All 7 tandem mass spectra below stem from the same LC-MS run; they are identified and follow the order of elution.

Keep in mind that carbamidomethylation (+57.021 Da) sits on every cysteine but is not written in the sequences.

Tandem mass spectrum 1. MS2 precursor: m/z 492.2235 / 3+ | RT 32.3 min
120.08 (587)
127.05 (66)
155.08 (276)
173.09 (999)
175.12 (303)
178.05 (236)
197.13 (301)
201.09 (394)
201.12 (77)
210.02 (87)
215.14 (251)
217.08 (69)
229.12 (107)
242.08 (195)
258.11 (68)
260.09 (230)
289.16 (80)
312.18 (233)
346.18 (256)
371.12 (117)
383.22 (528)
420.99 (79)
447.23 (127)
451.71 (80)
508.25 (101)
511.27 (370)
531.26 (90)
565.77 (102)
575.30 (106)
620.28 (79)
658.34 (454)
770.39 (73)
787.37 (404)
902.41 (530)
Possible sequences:
1. AEGSDLDEFQAHR, high
Bonds covered: 11 of 12
Peaks accounted for: 120.08 is imm F | 173.09 is a2 | 175.12 is y1 | 201.09 is b2 | 201.12 is int(DL-CO) | 229.12 is int(DL) | 242.08 is int(GSD-H2O) | 258.11 is b3 | 260.09 is int(GSD) | 312.18 is y2 | 383.22 is y3 | 451.71 is y7^2 | 508.25 is y8^2 | 511.27 is y4 | 565.77 is y9^2 | 658.34 is y5 | 787.37 is y6 | 902.41 is y7

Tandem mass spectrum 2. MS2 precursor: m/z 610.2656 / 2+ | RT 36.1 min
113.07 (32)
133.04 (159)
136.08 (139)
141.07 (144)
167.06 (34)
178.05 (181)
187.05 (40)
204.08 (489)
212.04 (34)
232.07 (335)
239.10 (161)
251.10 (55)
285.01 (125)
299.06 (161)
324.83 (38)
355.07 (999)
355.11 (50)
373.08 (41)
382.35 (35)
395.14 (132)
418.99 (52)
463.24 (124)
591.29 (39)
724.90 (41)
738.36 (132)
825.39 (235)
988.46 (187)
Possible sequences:
1. CAYSFQGCVK, high
Bonds covered: 5 of 9
Peaks accounted for: 133.04 is a1 | 136.08 is imm Y | 204.08 is a2 | 232.07 is b2 | 251.10 is int(YS) | 395.14 is b3 | 463.24 is y4 | 591.29 is y5 | 738.36 is y6 | 825.39 is y7 | 988.46 is y8

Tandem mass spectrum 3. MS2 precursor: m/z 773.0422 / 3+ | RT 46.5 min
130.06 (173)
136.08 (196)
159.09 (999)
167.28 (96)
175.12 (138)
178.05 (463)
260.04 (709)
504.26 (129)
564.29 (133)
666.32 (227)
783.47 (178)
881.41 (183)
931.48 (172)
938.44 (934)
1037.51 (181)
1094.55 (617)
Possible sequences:
1. AAVQGHPAAQYWVGSQYAQER, fairly high
Bonds covered: 8 of 20
Peaks accounted for: 136.08 is imm Y | 159.09 is imm W | 175.12 is y1 | 564.29 is b6 | 666.32 is y5 | 881.41 is y7 | 931.48 is b10 | 938.44 is y8 | 1037.51 is y9 | 1094.55 is b11

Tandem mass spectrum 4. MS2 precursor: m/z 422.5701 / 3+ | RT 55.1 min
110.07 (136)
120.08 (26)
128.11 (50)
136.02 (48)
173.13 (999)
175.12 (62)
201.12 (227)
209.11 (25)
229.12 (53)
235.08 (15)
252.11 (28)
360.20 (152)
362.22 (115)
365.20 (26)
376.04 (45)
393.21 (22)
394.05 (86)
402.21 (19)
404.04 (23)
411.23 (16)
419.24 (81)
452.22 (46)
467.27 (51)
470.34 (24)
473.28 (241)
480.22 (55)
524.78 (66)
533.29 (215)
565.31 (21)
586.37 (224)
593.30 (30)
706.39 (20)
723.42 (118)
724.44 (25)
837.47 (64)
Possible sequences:
1. SIDLNHLIGQR, high
Bonds covered: 7 of 10
Peaks accounted for: 110.07 is imm H | 173.13 is a2 | 175.12 is y1 | 201.12 is b2 | 229.12 is int(ID) | 252.11 is int(NH) | 360.20 is y3 | 362.22 is y6^2 | 365.20 is int(LNH) | 411.23 is b4-H2O | 419.24 is y7^2 | 467.27 is y8-NH3^2 | 473.28 is y4 | 480.22 is int(DLNH) | 524.78 is y9-NH3^2 | 533.29 is y9^2 | 586.37 is y5 | 706.39 is y6-NH3 | 723.42 is y6 | 837.47 is y7

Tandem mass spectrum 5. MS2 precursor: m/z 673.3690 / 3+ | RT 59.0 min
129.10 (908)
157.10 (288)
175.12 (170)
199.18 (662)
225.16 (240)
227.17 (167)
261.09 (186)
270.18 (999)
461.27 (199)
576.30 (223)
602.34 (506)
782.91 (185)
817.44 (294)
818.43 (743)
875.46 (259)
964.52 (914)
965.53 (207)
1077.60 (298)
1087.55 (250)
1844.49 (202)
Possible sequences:
1. GVLLASTNNAIFLQDGEKK, high
Bonds covered: 9 of 18
Peaks accounted for: 129.10 is a2 | 157.10 is b2 | 199.18 is int(LL-CO) | 227.17 is int(LL) | 270.18 is b3 | 461.27 is y4 | 576.30 is y5 | 782.91 is y14^2 | 817.44 is y7 | 818.43 is y15^2 | 964.52 is y8 | 1077.60 is y9

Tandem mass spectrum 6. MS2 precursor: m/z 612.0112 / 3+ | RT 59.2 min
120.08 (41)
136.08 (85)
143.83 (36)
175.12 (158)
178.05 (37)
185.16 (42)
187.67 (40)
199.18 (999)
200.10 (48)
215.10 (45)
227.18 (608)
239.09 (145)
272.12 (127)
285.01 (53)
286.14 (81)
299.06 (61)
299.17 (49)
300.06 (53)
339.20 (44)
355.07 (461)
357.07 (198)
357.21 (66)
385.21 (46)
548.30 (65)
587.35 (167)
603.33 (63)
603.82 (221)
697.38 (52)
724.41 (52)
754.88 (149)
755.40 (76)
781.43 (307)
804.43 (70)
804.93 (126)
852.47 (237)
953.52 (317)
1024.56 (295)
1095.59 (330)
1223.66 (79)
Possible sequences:
1. IIVDGLQAATAGHGLIER, high
Bonds covered: 11 of 17
Peaks accounted for: 175.12 is y1 | 199.18 is a2 | 200.10 is int(QA) | 215.10 is int(VD) | 227.18 is b2 | 272.12 is int(VDG) | 286.14 is int(DGL) | 385.21 is int(IVDG) | 548.30 is y11^2 | 587.35 is y5 | 603.33 is y12-H2O^2 | 603.82 is y12-NH3^2 | 697.38 is y14^2 | 724.41 is y6 | 781.43 is y7 | 804.43 is y16^2 | 804.93 is y16^2 M+1 | 852.47 is y8 | 953.52 is y9 | 1024.56 is y10 | 1095.59 is y11 | 1223.66 is y12

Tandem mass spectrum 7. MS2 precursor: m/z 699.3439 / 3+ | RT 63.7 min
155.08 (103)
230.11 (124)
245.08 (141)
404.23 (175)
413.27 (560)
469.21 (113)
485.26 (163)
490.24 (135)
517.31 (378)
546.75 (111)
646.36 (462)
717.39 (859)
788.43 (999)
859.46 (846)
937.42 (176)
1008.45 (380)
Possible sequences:
1. QHLQWDEATQAAAELTQR, fairly high
Bonds covered: 8 of 17
Peaks accounted for: 230.11 is int(TQ) | 245.08 is int(DE) | 404.23 is y3 | 469.21 is b7^2 | 485.26 is y9-H2O^2 | 490.24 is b4-NH3 | 517.31 is y4 | 646.36 is y5 | 717.39 is y6 | 788.43 is y7 | 859.46 is y8 | 937.42 is b7 | 1008.45 is b8

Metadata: Sample details: organism: Medusavirus; material: purified virus particles; extract: whole virion proteins, tryptic digest; genome: AP018495. The peptides come from proteins digested with trypsin. Mass spectrometer used: Q Exactive Plus.